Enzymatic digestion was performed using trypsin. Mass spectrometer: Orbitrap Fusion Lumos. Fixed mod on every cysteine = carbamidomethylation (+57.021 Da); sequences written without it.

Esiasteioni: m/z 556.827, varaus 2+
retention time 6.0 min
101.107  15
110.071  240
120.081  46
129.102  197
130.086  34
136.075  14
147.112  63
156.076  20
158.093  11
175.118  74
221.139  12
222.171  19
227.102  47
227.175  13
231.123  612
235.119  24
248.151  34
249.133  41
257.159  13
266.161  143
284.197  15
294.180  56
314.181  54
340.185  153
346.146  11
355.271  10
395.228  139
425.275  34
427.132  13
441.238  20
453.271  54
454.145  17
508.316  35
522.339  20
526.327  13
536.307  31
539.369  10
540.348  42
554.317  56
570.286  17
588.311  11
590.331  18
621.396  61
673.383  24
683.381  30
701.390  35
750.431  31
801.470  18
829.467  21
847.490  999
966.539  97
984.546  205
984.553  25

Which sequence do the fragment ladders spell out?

The neutral mass calculated from the precursor m/z 556.827 and charge 2+ is 1111.639 Da.

y ions: C-terminus first, starting mass water plus a proton (19.018):
y1 147.112: +128.094 = K
y2 294.180: +147.068 = F
y3 395.228: +101.048 = T
y4 508.316: +113.088 = L/I
y5 621.396: +113.080 = L/I
y6 750.431: +129.035 = E
y7 847.490: +97.059 = P
y8 984.553: +137.063 = H
Last y ion to MH+: 128.09 = K

Here is the b series, read from the N-terminus and starting from a proton (1.007):
b2 266.161: +265.154 = possibly H + K (order not shown)
b(n) 966.539: +700.378 = a gap (residues unknown)
Gap between the last b ion and the whole peptide (MH+, less water): 128.10 = K

This spectrum was matched to KHPELITFK, which has a computed mass of 1111.639 Da. The masses do not tell L from I, so that choice is not read from the ladders.

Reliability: secure
Labelled peaks: a1 at 101.107, imm. H at 110.071, imm. F at 120.081, y1-H2O at 129.102, y1-NH3 at 130.086, y1 at 147.112, int PE at 227.102, int LI at 227.175, int HP at 235.119, b2-H2O at 248.151, b2-NH3 at 249.133, b2 at 266.161, y2 at 294.180, int PEL at 340.185, y3 at 395.228, int PELI at 453.271, y4 at 508.316, int PELIT at 554.317, b5-NH3 at 588.311, y5 at 621.396, int PELITF at 701.390, y6 at 750.431, y7 at 847.490, b8 at 966.539, y8 at 984.553